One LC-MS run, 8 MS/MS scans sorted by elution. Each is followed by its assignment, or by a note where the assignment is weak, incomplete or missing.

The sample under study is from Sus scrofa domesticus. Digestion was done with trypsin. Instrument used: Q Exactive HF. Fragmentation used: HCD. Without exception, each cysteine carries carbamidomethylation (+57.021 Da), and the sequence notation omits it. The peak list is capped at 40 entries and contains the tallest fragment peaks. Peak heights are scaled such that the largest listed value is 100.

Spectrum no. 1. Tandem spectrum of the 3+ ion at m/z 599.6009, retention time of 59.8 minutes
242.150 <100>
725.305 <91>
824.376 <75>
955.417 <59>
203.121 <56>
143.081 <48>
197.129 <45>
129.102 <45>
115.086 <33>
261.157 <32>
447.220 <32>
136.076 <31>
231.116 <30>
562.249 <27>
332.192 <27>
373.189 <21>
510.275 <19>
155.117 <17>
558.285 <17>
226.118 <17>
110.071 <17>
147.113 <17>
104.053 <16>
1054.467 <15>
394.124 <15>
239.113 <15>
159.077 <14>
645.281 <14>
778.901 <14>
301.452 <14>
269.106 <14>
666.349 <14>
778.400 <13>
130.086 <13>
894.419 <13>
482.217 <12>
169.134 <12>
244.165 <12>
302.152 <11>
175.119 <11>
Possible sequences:
#1 MHVNYQETQQMQMK selected as M+1 (highly likely)
Peak labels:
ion	m/z
y1-H2O	129.10
Imm-Y	136.08
Imm-H	110.07
y1	147.11
Imm-M	104.05
b5	645.28
b2	269.11
y1-NH3	130.09
y7	894.42
b4	482.22

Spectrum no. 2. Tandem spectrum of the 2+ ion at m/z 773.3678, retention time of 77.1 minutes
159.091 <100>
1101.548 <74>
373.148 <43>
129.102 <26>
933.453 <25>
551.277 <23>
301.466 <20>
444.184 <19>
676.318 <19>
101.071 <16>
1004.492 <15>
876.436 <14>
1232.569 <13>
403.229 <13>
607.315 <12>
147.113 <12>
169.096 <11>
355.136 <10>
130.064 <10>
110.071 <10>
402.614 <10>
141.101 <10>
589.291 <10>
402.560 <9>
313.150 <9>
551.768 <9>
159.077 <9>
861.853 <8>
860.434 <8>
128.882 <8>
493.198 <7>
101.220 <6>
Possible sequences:
#1 ADWAPAGSLSGEAGQK selected as M+1 (almost certain)
Peak labels:
ion	m/z
Imm-W	159.09
y12	1101.55
b3	373.15
y1-H2O	129.10
y10	933.45
y12(2+)	551.28
b4	444.18
y7	676.32
Imm-Q	101.07
y11	1004.49
y9	876.44
y4	403.23
y1	147.11
AP internal	169.10
b3-H2O	355.14
AP-CO internal	141.10
y6	589.29
PAGS internal	313.15
a2	159.08

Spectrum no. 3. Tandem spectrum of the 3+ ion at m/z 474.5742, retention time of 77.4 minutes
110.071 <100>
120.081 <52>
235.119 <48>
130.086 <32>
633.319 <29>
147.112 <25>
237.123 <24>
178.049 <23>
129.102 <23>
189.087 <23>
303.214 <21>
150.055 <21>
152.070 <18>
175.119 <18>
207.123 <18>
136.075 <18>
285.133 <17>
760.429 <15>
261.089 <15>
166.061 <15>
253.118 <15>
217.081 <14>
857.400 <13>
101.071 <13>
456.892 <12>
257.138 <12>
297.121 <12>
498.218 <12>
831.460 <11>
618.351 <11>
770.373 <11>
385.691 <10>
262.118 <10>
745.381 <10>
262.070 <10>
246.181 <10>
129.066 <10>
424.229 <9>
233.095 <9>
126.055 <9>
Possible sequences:
#1 SEMELAAALSDKR selected as M+1 (highly likely)
Peak labels:
ion	m/z
a2	189.09
y2	303.21
y1	175.12
y7	760.43
b2	217.08
y8	831.46
y5	618.35

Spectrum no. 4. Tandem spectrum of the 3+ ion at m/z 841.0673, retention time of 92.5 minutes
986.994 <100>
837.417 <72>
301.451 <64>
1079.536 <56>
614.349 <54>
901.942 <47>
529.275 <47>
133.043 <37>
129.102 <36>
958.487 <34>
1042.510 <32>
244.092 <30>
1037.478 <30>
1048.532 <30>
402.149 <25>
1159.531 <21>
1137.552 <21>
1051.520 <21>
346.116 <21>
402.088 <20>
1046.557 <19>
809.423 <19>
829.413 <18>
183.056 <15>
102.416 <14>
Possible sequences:
#1 TTCGQGLEGPWERPPPLDEPQR selected as M+1 (highly likely)
Peak labels:
ion	m/z
y17(2+)	986.99
y14(2+)	837.42
y19(2+)	1079.54
y15(2+)	901.94
y4	529.28
Imm-C(cam)	133.04
y16(2+)	958.49
y18-NH3(2+)	1042.51
y9	1048.53
b4-H2O	402.15
y20(2+)	1159.53
CGQ internal	346.12

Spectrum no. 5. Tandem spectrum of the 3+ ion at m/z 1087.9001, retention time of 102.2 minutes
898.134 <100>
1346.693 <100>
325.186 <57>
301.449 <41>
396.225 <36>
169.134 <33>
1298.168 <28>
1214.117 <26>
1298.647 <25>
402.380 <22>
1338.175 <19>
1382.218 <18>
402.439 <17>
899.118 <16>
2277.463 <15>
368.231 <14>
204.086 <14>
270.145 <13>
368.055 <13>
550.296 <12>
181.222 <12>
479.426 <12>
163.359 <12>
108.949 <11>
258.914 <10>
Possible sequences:
#1 TAPVQAPPAPVVVSETPEPTMTSGVYRPPGAR selected as M+2 (about even)
Peak labels:
ion	m/z
y26(2+)	1346.69
PVQ internal	325.19
APVQ internal	396.23
y25(2+)	1298.17
y23(2+)	1214.12
y26-NH3(2+)	1338.18
b27(2+)	1382.22
b3	270.15
b6-H2O	550.30

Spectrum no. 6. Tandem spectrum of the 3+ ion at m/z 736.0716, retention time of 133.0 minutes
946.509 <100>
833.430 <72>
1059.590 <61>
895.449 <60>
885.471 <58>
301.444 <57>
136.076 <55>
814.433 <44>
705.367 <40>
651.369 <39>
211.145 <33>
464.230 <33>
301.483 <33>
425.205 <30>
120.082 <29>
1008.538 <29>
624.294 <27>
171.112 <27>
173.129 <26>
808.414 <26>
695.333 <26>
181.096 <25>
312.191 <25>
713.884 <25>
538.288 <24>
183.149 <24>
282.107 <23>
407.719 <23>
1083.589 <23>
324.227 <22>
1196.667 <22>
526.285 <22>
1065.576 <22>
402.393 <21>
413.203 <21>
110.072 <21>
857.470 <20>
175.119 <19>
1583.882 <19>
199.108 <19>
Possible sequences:
#1 RHPFLYAPTILSLAAQYDK selected as M+2 (almost certain)
Peak labels:
ion	m/z
y8	895.45
b7	885.47
Imm-Y	136.08
b6	814.43
b5	651.37
y3	425.21
Imm-F	120.08
y9	1008.54
y5	624.29
PT-CO internal	171.11
y7	808.41
y6	695.33
PT-H2O internal	181.10
PTI internal	312.19
b4	538.29
b6(2+)	407.72
b9	1083.59
b10	1196.67
b9-H2O	1065.58
Imm-H	110.07
a7	857.47
PT internal	199.11

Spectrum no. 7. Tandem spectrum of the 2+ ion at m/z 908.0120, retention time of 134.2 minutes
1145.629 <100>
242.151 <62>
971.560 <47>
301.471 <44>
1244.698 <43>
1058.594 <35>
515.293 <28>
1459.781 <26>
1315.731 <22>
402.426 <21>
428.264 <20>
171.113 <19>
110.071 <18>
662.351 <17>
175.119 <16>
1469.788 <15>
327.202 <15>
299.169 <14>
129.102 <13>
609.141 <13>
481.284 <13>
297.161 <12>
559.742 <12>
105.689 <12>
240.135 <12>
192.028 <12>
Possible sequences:
#1 GLALGSAVSSPVLFSPVGR selected as M+1 (almost certain)
Peak labels:
ion	m/z
y11	1145.63
b3	242.15
y9	971.56
y12	1244.70
y10	1058.59
y5	515.29
y15	1459.78
y13	1315.73
y4	428.26
b2	171.11
y6	662.35
y1	175.12
b6-H2O	481.28

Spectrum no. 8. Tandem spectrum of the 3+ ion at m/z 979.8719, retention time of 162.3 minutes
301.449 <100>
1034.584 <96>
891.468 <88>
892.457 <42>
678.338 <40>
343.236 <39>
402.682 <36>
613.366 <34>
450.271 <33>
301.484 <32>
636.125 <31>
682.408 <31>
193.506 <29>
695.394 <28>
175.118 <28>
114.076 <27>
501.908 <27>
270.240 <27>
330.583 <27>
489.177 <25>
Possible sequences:
#1 IPPAAPWSAPPPLTSAFTVPSPAPEVPLK selected as M+2 (about even)
Peak labels:
ion	m/z
y10	1034.58
b9	891.47
b5	450.27
y6	682.41